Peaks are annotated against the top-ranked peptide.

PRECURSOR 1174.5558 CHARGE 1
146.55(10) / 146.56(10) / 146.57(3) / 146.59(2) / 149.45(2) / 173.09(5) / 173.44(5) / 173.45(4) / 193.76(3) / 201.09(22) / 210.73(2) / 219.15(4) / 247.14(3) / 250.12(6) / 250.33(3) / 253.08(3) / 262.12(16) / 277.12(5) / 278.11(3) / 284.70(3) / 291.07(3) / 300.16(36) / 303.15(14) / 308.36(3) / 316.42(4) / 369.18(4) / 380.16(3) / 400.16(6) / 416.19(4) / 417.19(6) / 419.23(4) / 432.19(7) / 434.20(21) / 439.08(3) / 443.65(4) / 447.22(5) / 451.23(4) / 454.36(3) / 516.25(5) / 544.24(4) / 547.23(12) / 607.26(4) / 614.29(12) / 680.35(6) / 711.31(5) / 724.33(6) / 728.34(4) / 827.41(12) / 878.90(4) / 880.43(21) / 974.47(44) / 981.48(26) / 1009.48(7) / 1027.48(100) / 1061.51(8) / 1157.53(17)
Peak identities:
451.23 y3 +REF
614.29 y4 +Y
728.34 y5 +N
974.47 y7 +VF
201.09 b2 +AE
300.16 b3 +V
447.22 b4 +F
724.33 b6 +NY
880.43 b7 +R
1009.48 b8 +E
277.12 y2-H2O
711.31 y5-NH3
544.24 b5-NH3
173.09 a2
419.23 a4
981.48 a8
1157.53 precursor-NH3
Assignment: AEVFNYREF
Certainty: confident
Not ruled out: nothing close
Formula: C55H75N13O16; Theoretical neutral mass: 1173.5455 Da; Mass error: +2.6 ppm; Matched intensity: 42%; Bond coverage: 7 of 8; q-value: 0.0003; Protein: Armadillo repeat-containing X-linked protein 2 (ARMCX2, Q7L311); Protein's organism: Homo sapiens; Stretches of unproven order: A1-E2

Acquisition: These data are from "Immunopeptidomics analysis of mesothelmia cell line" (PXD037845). Taxonomy: Homo sapiens. Data were acquired on peptides that had not been treated with a protease. The instrument used was Orbitrap Fusion.